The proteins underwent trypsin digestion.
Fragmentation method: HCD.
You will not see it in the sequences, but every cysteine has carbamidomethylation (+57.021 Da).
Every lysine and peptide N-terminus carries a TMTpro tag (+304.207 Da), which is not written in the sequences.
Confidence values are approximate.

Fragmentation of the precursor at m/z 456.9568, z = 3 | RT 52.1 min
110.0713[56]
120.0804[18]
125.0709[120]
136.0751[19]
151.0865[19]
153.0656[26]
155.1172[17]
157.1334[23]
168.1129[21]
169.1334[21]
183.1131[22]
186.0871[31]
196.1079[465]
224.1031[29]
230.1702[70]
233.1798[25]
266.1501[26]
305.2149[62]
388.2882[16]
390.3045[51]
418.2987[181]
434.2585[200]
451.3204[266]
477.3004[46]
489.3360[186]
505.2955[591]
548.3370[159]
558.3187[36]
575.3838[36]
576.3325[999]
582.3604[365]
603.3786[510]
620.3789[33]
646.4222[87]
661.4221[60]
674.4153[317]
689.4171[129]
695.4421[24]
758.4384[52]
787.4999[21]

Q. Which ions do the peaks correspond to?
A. intact tag = 305.2149 | a1 = 390.3045 | b1 = 418.2987 | y1 = 451.3204 | b2 = 489.3360 | a3 = 575.3838 | y2 = 582.3604 | b3 = 603.3786 | a4 = 646.4222 | b4 = 674.4153 | y3 = 695.4421 | b5 = 787.4999

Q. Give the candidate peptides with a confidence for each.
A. IANAIMK
Probability: 0.99